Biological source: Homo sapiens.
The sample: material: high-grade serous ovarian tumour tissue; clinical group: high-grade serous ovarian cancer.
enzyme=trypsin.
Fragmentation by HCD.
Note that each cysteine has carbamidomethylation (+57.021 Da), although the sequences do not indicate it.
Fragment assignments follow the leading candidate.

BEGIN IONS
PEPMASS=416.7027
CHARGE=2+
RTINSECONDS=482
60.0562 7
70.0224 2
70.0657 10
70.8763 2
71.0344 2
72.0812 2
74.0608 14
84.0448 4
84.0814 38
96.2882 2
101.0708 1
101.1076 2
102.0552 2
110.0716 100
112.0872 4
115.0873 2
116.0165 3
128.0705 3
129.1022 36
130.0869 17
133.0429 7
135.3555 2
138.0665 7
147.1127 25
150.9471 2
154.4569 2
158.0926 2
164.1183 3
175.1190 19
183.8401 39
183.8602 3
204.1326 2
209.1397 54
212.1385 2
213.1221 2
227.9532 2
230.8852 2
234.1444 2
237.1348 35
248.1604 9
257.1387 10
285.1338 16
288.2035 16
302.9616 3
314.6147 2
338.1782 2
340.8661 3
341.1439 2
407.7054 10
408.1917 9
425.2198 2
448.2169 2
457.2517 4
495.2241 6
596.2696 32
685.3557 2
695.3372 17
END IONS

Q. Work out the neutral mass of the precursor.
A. From (m/z − 1.00728) × 2 we get 831.391 Da.

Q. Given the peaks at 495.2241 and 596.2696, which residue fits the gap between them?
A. Taking the difference yields 101.0455, in agreement with threonine (T), residue mass 101.0477.

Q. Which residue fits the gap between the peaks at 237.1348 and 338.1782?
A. The observed gap, 101.0434, agrees with the residue mass of threonine (T), 101.0477.

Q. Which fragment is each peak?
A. 147.1127 y1 +K; 248.1604 y2 +T; 408.1917 y3 +C; 495.2241 y4 +S; 596.2696 y5 +T; 695.3372 y6 +V; 237.1348 b2 +HV; 338.1782 b3 +T; 425.2198 b4 +S; 129.1022 y1-H2O; 130.0869 y1-NH3; 209.1397 a2; 72.0812 imm V; 74.0608 imm T; 84.0814 imm K-NH3; 101.1076 imm K; 110.0716 imm H; 133.0429 imm C(cam)

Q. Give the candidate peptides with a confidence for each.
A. HVTSCTK
Estimated probability: 0.99